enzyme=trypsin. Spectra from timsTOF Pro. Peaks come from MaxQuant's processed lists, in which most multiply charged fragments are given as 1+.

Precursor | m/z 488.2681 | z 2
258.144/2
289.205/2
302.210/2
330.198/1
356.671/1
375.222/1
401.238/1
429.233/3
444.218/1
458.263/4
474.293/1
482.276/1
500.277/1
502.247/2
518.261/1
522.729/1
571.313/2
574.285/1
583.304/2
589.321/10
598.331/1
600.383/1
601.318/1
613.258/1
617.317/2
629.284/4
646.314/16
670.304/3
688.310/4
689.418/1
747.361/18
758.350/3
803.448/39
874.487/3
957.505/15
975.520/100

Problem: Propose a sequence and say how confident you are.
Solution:
* TAK(hib)DVVEK	very likely

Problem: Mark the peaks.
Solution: y3 at 375.222, y4 at 474.293, y5 at 589.321, y6 at 803.448, y7 at 874.487, b4 at 502.247, b5 at 601.318, y2-H2O at 258.144, y5-H2O at 571.313, y7-NH3++ at 429.233, b5-H2O at 583.304

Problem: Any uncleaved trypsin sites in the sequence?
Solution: None were missed.